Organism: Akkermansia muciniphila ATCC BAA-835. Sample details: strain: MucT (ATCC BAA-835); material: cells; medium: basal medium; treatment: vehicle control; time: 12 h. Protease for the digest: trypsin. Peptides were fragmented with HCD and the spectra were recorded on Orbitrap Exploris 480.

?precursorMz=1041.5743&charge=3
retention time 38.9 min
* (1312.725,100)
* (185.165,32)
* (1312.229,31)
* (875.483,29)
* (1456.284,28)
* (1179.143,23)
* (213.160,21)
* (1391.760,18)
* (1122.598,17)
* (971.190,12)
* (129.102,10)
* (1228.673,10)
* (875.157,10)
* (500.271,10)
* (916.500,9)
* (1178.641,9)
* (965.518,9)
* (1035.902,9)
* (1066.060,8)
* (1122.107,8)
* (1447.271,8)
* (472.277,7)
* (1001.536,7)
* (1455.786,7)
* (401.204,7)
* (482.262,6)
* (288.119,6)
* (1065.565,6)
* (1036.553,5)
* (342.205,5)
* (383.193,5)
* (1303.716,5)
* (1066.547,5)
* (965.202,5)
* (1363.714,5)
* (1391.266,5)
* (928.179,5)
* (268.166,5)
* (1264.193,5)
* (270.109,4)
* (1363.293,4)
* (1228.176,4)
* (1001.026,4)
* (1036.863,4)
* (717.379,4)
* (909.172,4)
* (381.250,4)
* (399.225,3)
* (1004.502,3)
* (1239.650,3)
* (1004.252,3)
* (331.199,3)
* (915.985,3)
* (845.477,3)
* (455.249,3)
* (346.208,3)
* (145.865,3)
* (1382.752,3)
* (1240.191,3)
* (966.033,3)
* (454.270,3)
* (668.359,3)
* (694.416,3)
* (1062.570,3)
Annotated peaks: 346.208 (y4), 717.379 (y7), 845.477 (y8), 916.500 (y9), 915.985 (y18²⁺), 965.518 (y19²⁺), 1001.026 (y20²⁺), 1065.565 (y21²⁺), 1122.107 (y22²⁺), 1178.641 (y23²⁺), 1228.176 (y24²⁺), 1312.229 (y26²⁺), 1391.266 (y28²⁺), 1455.786 (y29²⁺), 213.160 (b2), 342.205 (b3), 399.225 (b4), 500.271 (b5), 668.359 (b7), 129.102 (y1-H2O), 1303.716 (y26-NH3²⁺), 1382.752 (y28-NH3²⁺), 1447.271 (y29-NH3²⁺), 482.262 (b5-H2O), 185.165 (a2), 472.277 (a5), 1035.902 (precursor-NH3³⁺), 268.166 (internal-PAV), 270.109 (internal-EGT-H2O), 288.119 (internal-EGT), 381.250 (internal-PAVI), 1001.536 (y20²⁺+i), 1066.060 (y21²⁺+i), 1179.143 (y23²⁺+i), 1228.673 (y24²⁺+i)
Proposed sequence: LVEGTPAVILEAVSKDEANAAKAKLEEAGAK (near certain, 99%)
Mods: none; Chemical formula: C136H232N36O47; Monoisotopic mass: 3121.6871 Da; Mass error: +4.5 ppm; Matched intensity: 50%; Cleavages seen: 15 of 30; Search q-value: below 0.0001; Protein match: Large ribosomal subunit protein bL12 (rplL, B2UQY3); Residues: 90-120; Neutral mass: 3121.701 Da; Residues the ladder does not order: L1-V2, P6-A7, S14-K22, L25-E27, A28-K31